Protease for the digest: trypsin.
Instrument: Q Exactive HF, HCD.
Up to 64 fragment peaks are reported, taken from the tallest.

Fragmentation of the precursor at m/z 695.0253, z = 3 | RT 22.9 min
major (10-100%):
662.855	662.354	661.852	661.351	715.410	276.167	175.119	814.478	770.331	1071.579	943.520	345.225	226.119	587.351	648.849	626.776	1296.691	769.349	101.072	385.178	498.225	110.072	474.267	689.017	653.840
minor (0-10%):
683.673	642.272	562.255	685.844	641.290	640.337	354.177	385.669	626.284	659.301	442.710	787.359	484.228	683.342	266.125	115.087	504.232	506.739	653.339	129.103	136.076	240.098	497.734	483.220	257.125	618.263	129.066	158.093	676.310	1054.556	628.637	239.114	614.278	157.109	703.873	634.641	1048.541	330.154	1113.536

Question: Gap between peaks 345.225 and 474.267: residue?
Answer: The residue matching the gap of 129.042 is glutamate (E), residue mass 129.043.

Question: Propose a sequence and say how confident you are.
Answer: QQQHHQPQQEVQLEGLR [near certain]

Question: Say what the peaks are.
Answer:
a1 101.072
imm. H 110.072
y1-H2O 157.109
y1-NH3 158.093
y1 175.119
int. QP 226.119
b2-H2O 239.114
b2-NH3 240.098
b2 257.125
int. QH 266.125
b5++ 330.154
y3 345.225
int. QPQ 354.177
b6-NH3++ 385.669
b7++ 442.710
y4 474.267
int. PQQE 483.220
b8-H2O++ 497.734
b8-NH3++ 498.225
b4-H2O 504.232
b8++ 506.739
b9-NH3++ 562.255
y5 587.351
b10-H2O++ 626.284
b10-NH3++ 626.776
y11-NH3++ 640.337
b5-H2O 641.290
b5-NH3 642.272
y11++ 648.849
b5 659.301
b11-NH3++ 676.310
precursor-H2O+++ 689.017
y12-H2O++ 703.873
y6 715.410
b6-H2O 769.349
b6-NH3 770.331
b6 787.359
y7 814.478
y8 943.520
y9-NH3 1054.556
y9 1071.579
y11 1296.691

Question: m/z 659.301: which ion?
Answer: What appears at m/z 659.301 is b5, namely the first 5 residues (QQQHH), charge 1+.

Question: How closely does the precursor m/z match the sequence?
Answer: The theoretical value, m/z 695.0191, yields a relative error of +8.9 ppm.

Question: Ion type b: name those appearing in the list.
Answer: b2, b5, b6, b7 and b8.

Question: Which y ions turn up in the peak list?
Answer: y1, y3, y4, y5, y6, y7, y8, y9 and y11.